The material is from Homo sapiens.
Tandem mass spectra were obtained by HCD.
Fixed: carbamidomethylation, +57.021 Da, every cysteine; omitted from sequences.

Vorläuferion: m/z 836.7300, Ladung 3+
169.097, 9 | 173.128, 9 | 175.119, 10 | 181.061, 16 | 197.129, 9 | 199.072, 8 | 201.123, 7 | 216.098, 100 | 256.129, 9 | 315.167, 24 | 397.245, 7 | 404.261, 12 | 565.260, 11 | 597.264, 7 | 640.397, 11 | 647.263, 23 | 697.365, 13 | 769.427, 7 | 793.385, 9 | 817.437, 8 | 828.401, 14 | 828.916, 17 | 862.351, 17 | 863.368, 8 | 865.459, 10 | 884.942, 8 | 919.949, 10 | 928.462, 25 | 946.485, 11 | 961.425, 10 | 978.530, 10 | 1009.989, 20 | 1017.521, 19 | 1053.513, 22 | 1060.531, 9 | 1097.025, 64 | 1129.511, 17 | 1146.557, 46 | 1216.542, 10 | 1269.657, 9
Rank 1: SQVSSYSLEQESNGEIEHVTKR selected as M+1
ID confidence: 90%
Lower-ranked matches: nothing close
PTMs: none | Matched intensity: 59% | Bonds covered: 11 of 21 | Protein's organism: Homo sapiens | Measured neutral mass: 2507.168 Da (M+1 peak) | Stretches of unproven order: S1-Q2, E9-E11, S12-I16, E17-V19, T20-K21
Ion assignments:
m/z 173.128: int SL-CO
m/z 175.119: y1
m/z 199.072: b2-NH3
m/z 201.123: int SL
m/z 216.098: b2
m/z 315.167: b3
m/z 404.261: y3
m/z 769.427: y6
m/z 828.401: y14^2
m/z 884.942: y15^2
m/z 919.949: y16-NH3^2
m/z 928.462: y16^2
m/z 1009.989: y17^2
m/z 1053.513: y18^2
m/z 1097.025: y19^2
m/z 1146.557: y20^2
m/z 1269.657: y11